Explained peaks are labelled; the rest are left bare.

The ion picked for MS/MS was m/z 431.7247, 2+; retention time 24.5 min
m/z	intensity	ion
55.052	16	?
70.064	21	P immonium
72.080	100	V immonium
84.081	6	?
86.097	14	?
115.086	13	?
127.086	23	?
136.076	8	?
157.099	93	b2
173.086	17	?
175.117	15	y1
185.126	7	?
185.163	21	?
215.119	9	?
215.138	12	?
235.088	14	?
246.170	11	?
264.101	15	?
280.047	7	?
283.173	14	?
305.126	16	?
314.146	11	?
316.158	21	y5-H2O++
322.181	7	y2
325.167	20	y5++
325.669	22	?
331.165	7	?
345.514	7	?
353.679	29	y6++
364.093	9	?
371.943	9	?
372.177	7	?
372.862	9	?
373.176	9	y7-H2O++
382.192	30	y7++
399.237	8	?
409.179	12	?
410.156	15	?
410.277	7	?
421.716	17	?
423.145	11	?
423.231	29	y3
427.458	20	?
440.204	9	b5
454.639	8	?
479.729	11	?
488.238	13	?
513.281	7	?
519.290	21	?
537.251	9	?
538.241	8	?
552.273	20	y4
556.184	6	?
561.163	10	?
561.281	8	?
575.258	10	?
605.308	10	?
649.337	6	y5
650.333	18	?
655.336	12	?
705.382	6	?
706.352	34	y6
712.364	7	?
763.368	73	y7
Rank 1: VGGPETFR (0.99)
Chemical formula: C38H59N11O12 | Calculated monoisotopic mass: 861.4345 Da | Error: +0.4 ppm | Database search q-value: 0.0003 | Source protein: glutaminase (L484_007670, W9RH61) | Precursor neutral mass: 861.435 Da

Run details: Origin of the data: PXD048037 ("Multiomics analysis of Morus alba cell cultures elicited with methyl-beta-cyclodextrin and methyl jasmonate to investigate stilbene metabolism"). Organism(s): Morus alba. Sample details: material: suspension culture cells; extract: total protein, phenol extraction, tryptic digest. Protease: trypsin. Fragmentation: CID; instrument: 6550 iFunnel Q-TOF LC/MS.